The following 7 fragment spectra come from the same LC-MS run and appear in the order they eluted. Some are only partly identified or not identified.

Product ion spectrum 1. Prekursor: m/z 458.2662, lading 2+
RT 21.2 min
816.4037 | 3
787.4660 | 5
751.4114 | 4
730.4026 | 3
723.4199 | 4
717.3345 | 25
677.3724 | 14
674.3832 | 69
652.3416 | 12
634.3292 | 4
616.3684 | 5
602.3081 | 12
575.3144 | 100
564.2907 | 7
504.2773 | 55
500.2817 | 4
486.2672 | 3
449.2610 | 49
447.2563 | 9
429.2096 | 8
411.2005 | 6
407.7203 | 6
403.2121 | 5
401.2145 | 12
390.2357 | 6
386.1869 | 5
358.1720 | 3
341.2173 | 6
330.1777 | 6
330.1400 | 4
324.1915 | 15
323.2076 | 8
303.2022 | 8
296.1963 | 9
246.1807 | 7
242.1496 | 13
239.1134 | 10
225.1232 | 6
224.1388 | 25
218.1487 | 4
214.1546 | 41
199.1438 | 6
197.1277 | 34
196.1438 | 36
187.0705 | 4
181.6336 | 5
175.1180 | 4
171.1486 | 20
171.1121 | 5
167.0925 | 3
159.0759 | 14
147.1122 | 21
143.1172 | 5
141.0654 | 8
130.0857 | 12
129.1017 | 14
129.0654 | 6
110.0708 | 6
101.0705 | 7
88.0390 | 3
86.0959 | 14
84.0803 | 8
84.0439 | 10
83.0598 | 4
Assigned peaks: 147.11 y1 +K; 246.18 y2 +V; 303.20 y3 +G; 390.24 y4 +S; 447.26 y5 +G; 504.28 y6 +G; 575.31 y7 +A; 674.38 y8 +V; 787.47 y9 +L; 242.15 b2 +QL; 341.22 b3 +V; 129.10 y1-H2O; 130.09 y1-NH3; 486.27 y6-H2O; 224.14 b2-H2O; 225.12 b2-NH3; 323.21 b3-H2O; 324.19 b3-NH3; 652.34 b8-H2O; 751.41 b9-H2O; 101.07 a1; 214.15 a2; 449.26 parent-H2O++; 129.07 internal AG; 143.12 internal VA-CO; 171.11 internal VA; 84.04 Q-NH3 immonium; 84.08 K-NH3 immonium; 86.10 L/I immonium
What it could be:
#1 QLVAGGSGVK	very strong, 99%
Observed mass: 914.518 Da
Order taken from the database: none

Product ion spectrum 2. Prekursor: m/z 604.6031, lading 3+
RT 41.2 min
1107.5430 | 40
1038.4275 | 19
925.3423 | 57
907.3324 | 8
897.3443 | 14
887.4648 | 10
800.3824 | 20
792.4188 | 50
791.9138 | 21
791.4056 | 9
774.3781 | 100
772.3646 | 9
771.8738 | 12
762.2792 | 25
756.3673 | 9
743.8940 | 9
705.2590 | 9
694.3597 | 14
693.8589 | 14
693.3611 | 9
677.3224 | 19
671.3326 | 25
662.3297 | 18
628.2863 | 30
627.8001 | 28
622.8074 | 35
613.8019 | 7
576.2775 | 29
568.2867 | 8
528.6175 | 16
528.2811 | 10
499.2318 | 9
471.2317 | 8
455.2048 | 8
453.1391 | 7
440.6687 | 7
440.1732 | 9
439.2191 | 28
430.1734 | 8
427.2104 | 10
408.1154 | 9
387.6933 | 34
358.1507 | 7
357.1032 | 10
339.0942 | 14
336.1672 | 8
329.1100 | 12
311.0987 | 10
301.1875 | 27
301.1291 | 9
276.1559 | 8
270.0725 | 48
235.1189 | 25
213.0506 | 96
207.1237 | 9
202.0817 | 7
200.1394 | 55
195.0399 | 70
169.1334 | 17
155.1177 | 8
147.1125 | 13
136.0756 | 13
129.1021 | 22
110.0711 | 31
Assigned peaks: 147.11 y1 +K; 276.16 y2 +E; 439.22 y3 +Y; 576.28 y4 +H; 677.32 y5 +T; 774.38 y6 +P; 387.69 y6++; 887.46 y7 +L; 1107.54 y9 +GY; 622.81 y10++ +H; 671.33 y11++ +P; 771.87 y13++ +SN; 800.38 y14++ +G; 213.05 b2 +DN[Ammonia-loss]; 270.07 b3 +G; 357.10 b4 +S; 705.26 b7 +NPH; 762.28 b8 +G; 925.34 b9 +Y; 1038.43 b10 +L; 129.10 y1-H2O; 756.37 y6-H2O; 613.80 y10-H2O++; 662.33 y11-H2O++; 195.04 b2-H2O; 339.09 b4-H2O; 453.14 b5-H2O; 907.33 b9-H2O; 329.11 a4; 897.34 a9; 202.08 internal SN; 207.12 internal PH-CO; 235.12 internal PH; 301.13 internal HY; 336.17 internal PTH; 358.15 internal HGY; 430.17 internal HYE; 455.20 internal PHGY; 471.23 internal HGYL; 499.23 internal PTHY; 568.29 internal PHGYL; 110.07 H immonium; 136.08 Y immonium
What it could be:
#1 DN[Ammonia-loss]GSNPHGYLPTHYEK	moderate, 75%
Observed mass: 1810.787 Da

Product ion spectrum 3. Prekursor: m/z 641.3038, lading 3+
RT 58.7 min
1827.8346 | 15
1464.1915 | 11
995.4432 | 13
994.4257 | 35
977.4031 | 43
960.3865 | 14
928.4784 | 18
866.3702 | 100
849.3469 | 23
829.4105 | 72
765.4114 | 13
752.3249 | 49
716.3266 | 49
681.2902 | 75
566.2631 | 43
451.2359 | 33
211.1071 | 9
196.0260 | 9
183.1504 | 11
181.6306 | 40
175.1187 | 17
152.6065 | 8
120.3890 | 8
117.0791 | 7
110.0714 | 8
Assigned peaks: 175.12 y1 +R; 451.24 y3 +IM[Dioxidation]; 566.26 y4 +D; 681.29 y5 +D; 752.32 y6 +A; 866.37 y7 +N; 994.43 y8 +Q; 716.33 b6; 829.41 b7 +I; 928.48 b8 +V; 849.35 y7-NH3; 977.40 y8-NH3; 765.41 b7-CH4SO
What it could be:
#1 DDM[Oxidation]KPIIVQNADDIM[Dioxidation]R	strong, 85%
Observed mass: 1920.890 Da
Order taken from the database: D1-I6, I14-M15

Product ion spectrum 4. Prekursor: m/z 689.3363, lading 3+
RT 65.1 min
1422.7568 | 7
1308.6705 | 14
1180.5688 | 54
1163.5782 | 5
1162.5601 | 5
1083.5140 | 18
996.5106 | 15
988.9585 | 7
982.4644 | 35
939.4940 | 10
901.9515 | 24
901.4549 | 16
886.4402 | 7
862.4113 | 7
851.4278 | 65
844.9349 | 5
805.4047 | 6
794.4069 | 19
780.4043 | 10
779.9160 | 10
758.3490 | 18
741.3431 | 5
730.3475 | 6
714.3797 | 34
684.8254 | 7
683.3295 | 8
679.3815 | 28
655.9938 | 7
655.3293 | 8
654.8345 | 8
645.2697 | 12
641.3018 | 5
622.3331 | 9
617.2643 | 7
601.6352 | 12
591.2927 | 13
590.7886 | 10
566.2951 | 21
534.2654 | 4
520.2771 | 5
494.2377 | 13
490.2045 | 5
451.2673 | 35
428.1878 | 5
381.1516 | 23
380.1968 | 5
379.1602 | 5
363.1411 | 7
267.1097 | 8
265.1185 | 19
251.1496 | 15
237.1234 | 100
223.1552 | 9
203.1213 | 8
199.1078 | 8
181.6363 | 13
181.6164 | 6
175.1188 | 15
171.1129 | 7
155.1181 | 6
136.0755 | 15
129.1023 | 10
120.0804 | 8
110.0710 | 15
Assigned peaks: 175.12 y1 +R; 451.27 y3 +LY; 566.30 y4 +D; 679.38 y5 +I; 794.41 y6 +D; 851.43 y7 +G; 982.46 y8 +M; 1083.51 y9 +T; 1180.57 y10 +P; 590.79 y10++; 1308.67 y11 +K; 654.83 y11++; 779.92 y13++ +HL; 901.45 y15++ +NE; 265.12 b2 +TY; 379.16 b3 +N; 645.27 b5 +EH; 758.35 b6 +L; 886.44 b7 +K; 1162.56 y10-H2O; 534.27 b9-NH3++; 237.12 a2; 683.33 parent-H2O+++; 171.11 internal PT-CO; 199.11 internal PT; 223.16 internal HL-CO; 251.15 internal HL; 267.11 internal EH; 363.14 internal NEH-H2O; 380.20 internal EHL; 381.15 internal NEH; 494.24 internal NEHL; 110.07 H immonium; 136.08 Y immonium; 591.29 y10++ isotope; 901.95 y15++ isotope
What it could be:
#1 TYNEHLKPTMGDIDLYR	very strong, 99%
Observed mass: 2064.987 Da
Order taken from the database: T1-Y2, L15-Y16

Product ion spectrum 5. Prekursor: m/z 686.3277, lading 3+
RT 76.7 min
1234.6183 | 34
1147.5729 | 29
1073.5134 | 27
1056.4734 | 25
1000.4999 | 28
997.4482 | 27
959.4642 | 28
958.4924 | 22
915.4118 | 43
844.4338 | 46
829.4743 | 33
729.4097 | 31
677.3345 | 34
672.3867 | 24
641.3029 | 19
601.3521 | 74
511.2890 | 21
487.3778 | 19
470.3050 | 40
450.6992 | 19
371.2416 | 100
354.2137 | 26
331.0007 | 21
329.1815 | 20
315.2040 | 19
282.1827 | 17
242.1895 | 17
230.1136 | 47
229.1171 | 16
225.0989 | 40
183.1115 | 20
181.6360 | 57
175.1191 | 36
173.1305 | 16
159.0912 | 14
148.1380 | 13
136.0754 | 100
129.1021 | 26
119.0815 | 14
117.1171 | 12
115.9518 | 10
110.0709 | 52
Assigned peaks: 175.12 y1 +R; 371.24 y3 +PV; 470.31 y4 +V; 601.35 y5 +M; 672.39 y6 +A; 729.41 y7 +G; 844.43 y8 +N[Deamidated]; 959.46 y9 +D; 1073.51 y10 +N; 230.11 b2 +TQ; 329.18 b3 +V; 354.21 y3-NH3; 1056.47 y10-NH3; 511.29 b5-H2O; 229.12 internal VE; 136.08 Y immonium
What it could be:
#1 TQVTVEYYNDN[Deamidated]GAMVPVR	very strong, 99%
Observed mass: 2055.961 Da
Order taken from the database: T1-Q2, T4-Y8, P16-V17

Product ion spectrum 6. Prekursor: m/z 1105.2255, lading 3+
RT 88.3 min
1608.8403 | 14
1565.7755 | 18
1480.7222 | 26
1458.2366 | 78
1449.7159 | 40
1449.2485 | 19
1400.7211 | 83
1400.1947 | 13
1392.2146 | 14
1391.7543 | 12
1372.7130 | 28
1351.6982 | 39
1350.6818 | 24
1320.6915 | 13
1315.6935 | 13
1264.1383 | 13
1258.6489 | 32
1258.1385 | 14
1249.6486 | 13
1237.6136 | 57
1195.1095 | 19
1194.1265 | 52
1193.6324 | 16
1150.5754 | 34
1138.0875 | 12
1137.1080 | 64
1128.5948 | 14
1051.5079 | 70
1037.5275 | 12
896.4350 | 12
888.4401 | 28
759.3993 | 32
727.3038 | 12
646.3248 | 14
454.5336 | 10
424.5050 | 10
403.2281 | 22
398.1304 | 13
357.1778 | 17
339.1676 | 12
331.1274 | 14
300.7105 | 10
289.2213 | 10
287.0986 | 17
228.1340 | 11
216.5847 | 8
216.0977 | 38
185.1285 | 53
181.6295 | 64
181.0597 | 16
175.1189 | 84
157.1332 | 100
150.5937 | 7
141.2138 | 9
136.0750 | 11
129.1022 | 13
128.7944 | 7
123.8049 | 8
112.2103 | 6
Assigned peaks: 175.12 y1 +R; 403.23 y3 +LD; 646.32 y5 +NE; 759.40 y6 +I; 888.44 y7 +E; 1051.51 y8 +Y; 1150.58 y9 +V; 1237.61 y10 +S; 1350.68 y11 +L; 1137.11 y19++; 1194.13 y20++ +N; 1258.65 y21++ +E; 1400.72 y24++ +GNI; 185.13 b2 +AL; 1128.59 y19-NH3++; 1249.65 y21-H2O++; 1392.21 y24-NH3++; 157.13 a2; 216.10 internal SQ; 228.13 internal NI; 339.17 internal NIE-H2O; 357.18 internal NIE; 136.08 Y immonium
What it could be:
#1 ALSQNGNIENPRPSKVQ[Deamidated]ELSVYEINELDR	very weak, 25%
#2 ALSQNGN[Deamidated]IENPRPSKVQELSVYEINELDR	very weak, 25%
#3 ALSQN[Deamidated]GNIENPRPSKVQELSVYEINELDR	very weak, 15%
#4 ALSQNGNIEN[Deamidated]PRPSKVQELSVYEINELDR	very weak, 15%
The fragments leave the site open.
Observed mass: 3312.655 Da

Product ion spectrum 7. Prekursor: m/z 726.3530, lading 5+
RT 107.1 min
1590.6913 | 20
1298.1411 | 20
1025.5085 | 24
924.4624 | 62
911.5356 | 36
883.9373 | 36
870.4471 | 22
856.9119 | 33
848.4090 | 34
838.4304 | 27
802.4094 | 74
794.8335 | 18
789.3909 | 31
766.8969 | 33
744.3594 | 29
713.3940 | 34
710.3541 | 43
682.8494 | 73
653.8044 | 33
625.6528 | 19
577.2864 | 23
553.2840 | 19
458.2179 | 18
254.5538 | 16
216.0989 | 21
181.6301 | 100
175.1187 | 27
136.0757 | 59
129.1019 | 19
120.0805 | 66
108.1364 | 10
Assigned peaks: 175.12 y1 +R; 924.46 y8; 1025.51 y9 +T; 744.36 y13++; 577.29 y15+++ +QN; 653.80 b11++; 710.35 b12++ +I; 766.90 b13++ +L; 802.41 b14++ +A; 883.94 b15++ +Y; 856.91 y15-NH3++; 120.08 F immonium; 136.08 Y immonium
What it could be:
#1 KEYAMDPSRDIILAYMQNGEYLTPDHGFPVR as its M+1 isotope	strong, 85%
#2 KEYAMDPSRDIILAYMQN[Deamidated]GEYLTPDHGFPVR	very weak, 5%
A deamidated peptide is hard to tell from a heavier isotope of the unmodified one.
Observed mass: 3626.729 Da (M+1 peak)
Order taken from the database: K1-I11, Q17-N18, G19-L22, P24-V30

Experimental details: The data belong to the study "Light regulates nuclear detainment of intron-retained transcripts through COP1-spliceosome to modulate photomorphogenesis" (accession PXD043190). Sample species: Arabidopsis thaliana. Experimental condition: genotype: DCS3 overexpression (HA tag); treatment: immunoprecipitation bait DCS3 (HA tag). Protease used: trypsin. For these measurements the instrument was Orbitrap Fusion and fragmentation was done by HCD.